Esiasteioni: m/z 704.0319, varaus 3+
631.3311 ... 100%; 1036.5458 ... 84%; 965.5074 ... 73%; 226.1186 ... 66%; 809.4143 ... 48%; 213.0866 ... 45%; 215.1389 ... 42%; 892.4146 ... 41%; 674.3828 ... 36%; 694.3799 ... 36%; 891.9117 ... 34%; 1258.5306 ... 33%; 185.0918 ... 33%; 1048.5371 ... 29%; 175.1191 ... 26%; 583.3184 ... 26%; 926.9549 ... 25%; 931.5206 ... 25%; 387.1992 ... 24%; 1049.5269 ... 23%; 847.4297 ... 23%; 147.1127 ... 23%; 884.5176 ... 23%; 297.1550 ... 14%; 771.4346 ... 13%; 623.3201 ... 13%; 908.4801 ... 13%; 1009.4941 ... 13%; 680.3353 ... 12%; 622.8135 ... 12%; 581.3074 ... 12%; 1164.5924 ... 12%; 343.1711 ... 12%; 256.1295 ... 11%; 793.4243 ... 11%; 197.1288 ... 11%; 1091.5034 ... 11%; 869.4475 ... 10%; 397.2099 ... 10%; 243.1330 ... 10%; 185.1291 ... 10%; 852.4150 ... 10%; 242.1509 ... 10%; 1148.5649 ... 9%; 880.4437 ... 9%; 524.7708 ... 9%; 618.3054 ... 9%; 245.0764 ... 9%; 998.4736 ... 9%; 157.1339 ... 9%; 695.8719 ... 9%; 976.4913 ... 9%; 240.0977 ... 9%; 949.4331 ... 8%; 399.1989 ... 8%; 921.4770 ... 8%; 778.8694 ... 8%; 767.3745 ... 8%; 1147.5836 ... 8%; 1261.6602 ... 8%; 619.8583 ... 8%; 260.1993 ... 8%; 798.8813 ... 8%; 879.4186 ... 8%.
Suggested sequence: [Acetyl]-VHSGPGKGSPQAGVDLSFATR (confidence 0.90)
Elemental formula: C91H144N28O30; Intensity explained: 35%; Backbone bonds with an ion: 9 of 20; Species: Homo sapiens; Order taken from the database: V1-S9, S17-T20
Fragment annotation: y1 = 175.1191; int PQA = 297.1550; y5 = 581.3074; y12-NH3^2+ = 622.8135; y12-NH3^2+ M+1 = 623.3201; y12^2+ = 631.3311; y6 = 694.3799; y7 = 809.4143; y8 = 908.4801; y9 = 965.5074; y20-NH3^2+ = 976.4913; y10 = 1036.5458; y11-NH3 = 1147.5836; y11 = 1164.5924; y12 = 1261.6602

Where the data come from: This one is from Homo sapiens. The sample: material: lung tissue; clinical group: adjacent non-malignant lung tissue; method: nanoLC-MS/MS, Q Exactive Plus, data-dependent, label-free. The fragments were produced by HCD.